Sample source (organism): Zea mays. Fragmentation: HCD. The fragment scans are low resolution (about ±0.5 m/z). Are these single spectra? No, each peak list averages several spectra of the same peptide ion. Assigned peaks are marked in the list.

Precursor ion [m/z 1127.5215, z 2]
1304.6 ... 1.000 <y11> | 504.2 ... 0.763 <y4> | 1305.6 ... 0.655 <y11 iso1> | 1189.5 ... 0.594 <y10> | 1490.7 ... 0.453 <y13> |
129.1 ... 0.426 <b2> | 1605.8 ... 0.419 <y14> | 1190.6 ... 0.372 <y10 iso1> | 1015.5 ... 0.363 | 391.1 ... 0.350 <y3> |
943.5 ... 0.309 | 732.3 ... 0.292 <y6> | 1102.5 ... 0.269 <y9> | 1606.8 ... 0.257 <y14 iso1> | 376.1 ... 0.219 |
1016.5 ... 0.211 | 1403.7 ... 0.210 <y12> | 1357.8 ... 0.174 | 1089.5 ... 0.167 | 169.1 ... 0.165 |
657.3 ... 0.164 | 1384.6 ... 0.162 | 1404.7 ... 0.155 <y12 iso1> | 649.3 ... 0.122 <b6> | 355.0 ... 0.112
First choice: GAELDYDSVDSELQEVLESR, 99%
Calculated monoisotopic mass: 2253.0285 Da; Bonds covered: 10 of 19; Order not shown by the fragments: G1-A2, E3-Y6, E12-Q14, E15-V16, E18-R20